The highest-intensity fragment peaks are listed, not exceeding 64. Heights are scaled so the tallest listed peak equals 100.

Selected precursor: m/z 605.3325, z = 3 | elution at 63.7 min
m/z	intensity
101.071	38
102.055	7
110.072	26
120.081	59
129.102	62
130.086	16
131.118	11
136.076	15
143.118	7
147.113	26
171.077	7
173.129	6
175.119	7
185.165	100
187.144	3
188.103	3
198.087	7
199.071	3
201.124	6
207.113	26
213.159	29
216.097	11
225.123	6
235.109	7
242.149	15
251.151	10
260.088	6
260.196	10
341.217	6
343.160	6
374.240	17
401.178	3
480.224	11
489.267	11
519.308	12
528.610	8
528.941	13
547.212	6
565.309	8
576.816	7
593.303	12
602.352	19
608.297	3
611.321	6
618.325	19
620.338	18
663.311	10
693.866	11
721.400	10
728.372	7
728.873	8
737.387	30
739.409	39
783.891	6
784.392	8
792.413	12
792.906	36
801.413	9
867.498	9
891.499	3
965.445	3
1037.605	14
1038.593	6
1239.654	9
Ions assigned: 147.113 = y1+; 260.196 = y2+; 374.240 = y3+; 489.267 = y4+; 602.352 = y5+; 739.409 = y6+; 867.498 = y7+; 1037.605 = y9+; 519.308 = y9++; 576.816 = y10++; 1239.654 = y11+; 620.338 = y11++; 693.866 = y12++; 737.387 = y13++; 801.413 = y14++; 213.159 = b2+; 341.217 = b3+; 129.102 = y1-H2O+; 130.086 = y1-NH3+; 721.400 = y6-H2O+; 728.372 = y13-H2O++; 728.873 = y13-NH3++; 792.413 = y14-H2O++; 792.906 = y14-NH3++; 185.165 = a2+; 188.103 = internal QS-CO; 198.087 = internal QS-H2O; 207.113 = internal SF-CO; 216.097 = internal QS; 235.109 = internal SF; 242.149 = internal LQ; 251.151 = internal HL; 260.088 = internal SDG; 343.160 = internal LDN; 101.071 = immonium Q; 110.072 = immonium H; 120.081 = immonium F
Plausible peptides:
- VLQSFSDGLKHLDNLK (0.99)
Elemental formula: C81H132N22O25
Calculated mass: 1812.9734 Da
Mass error: +1.3 ppm
Explained intensity: 78%
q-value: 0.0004
Measured neutral mass: 1812.976 Da
Residues the ladder does not order: V1-L2, G8-L9

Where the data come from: Sample origin: Sus scrofa domesticus. The sample: strain: primary endometrial cells; material: extracellular vesicles from cell culture medium; medium: DMEM without fetal bovine serum. Digestion was done with trypsin. Instrument of acquisition: Q Exactive.